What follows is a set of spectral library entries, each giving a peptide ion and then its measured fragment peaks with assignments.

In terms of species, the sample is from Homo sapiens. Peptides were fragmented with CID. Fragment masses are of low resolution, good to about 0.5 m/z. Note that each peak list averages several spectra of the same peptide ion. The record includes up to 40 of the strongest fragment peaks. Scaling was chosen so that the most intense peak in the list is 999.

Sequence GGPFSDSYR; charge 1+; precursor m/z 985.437
425.30   999 y3, 968.50   745 parent-NH3, 967.40   550 parent-H2O, 950.40   113, 425.90   96, 955.40   87, 871.50   83 y7, 465.30   73, 951.50   64, 811.40   61
407.20   56, 793.50   55, 447.20   50, 949.60   50, 610.40   42, 630.30   42 b7-H2O, 540.40   41, 775.40   41, 523.40   32, 854.40   31
522.30   30, 937.60   30, 928.50   29 y8, 543.30   28 b6-H2O, 525.30   27, 667.40   27, 408.30   27, 627.30   25 y5, 774.40   24 y6, 338.40   23
943.40   23, 360.40   23, 925.50   23, 395.30   22, 390.40   20, 612.20   20, 933.50   19, 648.20   19, 757.40   18, 446.40   18
ID confidence: 0.99